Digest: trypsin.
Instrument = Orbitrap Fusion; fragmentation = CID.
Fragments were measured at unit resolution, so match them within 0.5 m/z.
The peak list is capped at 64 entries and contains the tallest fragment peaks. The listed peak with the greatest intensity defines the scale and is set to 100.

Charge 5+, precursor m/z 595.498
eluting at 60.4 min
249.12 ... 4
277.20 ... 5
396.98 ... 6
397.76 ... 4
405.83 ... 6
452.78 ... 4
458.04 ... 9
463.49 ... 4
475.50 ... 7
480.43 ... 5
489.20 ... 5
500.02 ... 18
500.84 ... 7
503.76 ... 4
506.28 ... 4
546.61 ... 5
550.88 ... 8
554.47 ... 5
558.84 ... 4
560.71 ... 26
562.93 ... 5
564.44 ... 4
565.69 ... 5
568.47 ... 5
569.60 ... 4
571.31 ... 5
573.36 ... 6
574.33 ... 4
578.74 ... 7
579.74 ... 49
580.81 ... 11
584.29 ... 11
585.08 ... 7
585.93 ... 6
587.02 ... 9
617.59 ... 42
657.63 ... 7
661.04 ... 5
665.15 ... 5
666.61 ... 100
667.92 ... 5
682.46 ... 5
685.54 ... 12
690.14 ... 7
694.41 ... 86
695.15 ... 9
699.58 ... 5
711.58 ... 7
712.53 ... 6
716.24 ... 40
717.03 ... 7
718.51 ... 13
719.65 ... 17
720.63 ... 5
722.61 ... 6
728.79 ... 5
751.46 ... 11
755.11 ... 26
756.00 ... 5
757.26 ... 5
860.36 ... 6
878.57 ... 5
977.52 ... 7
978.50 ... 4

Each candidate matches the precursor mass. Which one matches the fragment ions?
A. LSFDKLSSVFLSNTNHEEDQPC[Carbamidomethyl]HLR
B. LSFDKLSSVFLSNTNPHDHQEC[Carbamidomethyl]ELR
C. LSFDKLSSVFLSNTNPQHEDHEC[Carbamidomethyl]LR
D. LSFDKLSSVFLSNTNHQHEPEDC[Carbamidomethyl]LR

Choice A (LSFDKLSSVFLSNTNHEEDQPC[Carbamidomethyl]HLR). b and y ions matched in the spectrum: 17 for A, 15 for B, 15 for C and 15 for D.

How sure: very high
Peak annotations: 579.74 is y14^3; 617.59 is y15^3; 666.61 is y16^3; 682.46 is y5; 719.65 is b13^2; 751.46 is y19-H2O^3; 878.57 is b8; 977.52 is b9; 978.50 is b9+i